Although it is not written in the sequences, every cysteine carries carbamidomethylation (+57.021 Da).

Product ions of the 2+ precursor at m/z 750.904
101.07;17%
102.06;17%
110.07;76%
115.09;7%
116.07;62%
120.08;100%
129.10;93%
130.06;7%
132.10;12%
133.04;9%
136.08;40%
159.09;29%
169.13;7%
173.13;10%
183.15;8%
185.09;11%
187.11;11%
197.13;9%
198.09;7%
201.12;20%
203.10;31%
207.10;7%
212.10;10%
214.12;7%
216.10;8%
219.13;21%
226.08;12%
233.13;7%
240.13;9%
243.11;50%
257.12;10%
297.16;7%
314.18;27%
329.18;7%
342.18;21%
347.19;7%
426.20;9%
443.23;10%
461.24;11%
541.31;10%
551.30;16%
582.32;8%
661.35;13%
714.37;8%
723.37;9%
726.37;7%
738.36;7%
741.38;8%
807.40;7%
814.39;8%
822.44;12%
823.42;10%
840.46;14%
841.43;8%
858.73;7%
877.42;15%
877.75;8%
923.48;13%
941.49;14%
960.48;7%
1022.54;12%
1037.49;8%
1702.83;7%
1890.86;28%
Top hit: GGAGVGGITAVTVNQSL
How sure: very strong, 99%
Modifications: none; Elemental formula: C63H109N19O23; Calculated mass: 1499.7944 Da; Intensity explained: 24%; Bonds covered: 8 of 16; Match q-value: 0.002; Protein match: Keratin, type II cytoskeletal 8 (Krt8, P11679); Protein positions: 62-78; Measured neutral mass: 1499.793 Da; Order not shown by the fragments: G1-G4, G6-A10, T12-V13
Assigned peaks: 132.10 y1 | 219.13 y2 | 347.19 y3 | 461.24 y4 | 661.35 y6 | 243.11 b4 | 342.18 b5 | 741.38 b10 | 201.12 y2-H2O | 329.18 y3-H2O | 443.23 y4-H2O | 551.30 b8-H2O | 822.44 b11-H2O | 314.18 a5 | 214.12 int. GVG | 101.07 immonium Q

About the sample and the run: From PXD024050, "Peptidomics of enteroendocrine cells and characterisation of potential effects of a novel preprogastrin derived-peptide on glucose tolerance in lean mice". The biological material was derived from Mus musculus. Protease digestion: not performed. Instrument used: Q Exactive.